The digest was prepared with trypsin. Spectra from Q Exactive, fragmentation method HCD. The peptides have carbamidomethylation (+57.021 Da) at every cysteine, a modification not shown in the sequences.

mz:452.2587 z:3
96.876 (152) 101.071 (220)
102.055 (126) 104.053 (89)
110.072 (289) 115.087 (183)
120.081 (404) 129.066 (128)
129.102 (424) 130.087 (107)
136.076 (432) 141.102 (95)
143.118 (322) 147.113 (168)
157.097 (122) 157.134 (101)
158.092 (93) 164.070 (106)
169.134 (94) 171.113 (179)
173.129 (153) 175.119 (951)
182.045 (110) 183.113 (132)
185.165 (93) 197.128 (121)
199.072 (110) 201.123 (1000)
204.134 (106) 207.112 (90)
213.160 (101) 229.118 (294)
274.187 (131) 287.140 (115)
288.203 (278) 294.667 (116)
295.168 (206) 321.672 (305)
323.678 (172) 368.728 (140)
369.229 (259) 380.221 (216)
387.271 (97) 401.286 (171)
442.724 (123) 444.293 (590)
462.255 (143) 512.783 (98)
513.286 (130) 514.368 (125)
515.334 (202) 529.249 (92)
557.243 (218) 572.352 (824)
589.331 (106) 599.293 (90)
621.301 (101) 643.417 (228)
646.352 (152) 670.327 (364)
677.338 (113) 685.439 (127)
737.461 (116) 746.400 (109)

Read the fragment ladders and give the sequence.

At charge 3+, a precursor m/z of 452.2587 gives a neutral mass of 1353.754 Da.

y series read C-terminus first; origin at water plus a proton (19.018):
y1 175.119: +156.101 = R
y2 274.187: +99.068 = V
y3 387.271: +113.084 = L/I
y4 444.293: +57.022 = G
y5 515.334: +71.041 = A
y6 572.352: +57.018 = G
y7 685.439: +113.087 = L/I
Remaining mass between the last y ion and MH+: 669.32 = a stretch that the mass alone does not identify

The b-ion series, read from the N-terminus, with a start of 1.007 (one proton):
b? 557.243: +556.236 = a stretch that the mass alone does not identify
b? 670.327: +113.084 = L/I

Partial sequence: <556.236>LLGAGLVR. Mass does not tell L from I, so L stands for either.

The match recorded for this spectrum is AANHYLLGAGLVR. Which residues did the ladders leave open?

AANHY weighs 556.239, for the gap of 556.236.
Whole peptide: calculated 1353.752 Da, measured 1353.754.

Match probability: 0.99
Annotation:
imm. H	110.072
a2	115.087
imm. Y	136.076
y1-NH3	158.092
y1	175.119
y2	274.187
y3	387.271
y4	444.293
y5	515.334
a5	529.249
b5	557.243
y6	572.352
b6	670.327
y7	685.439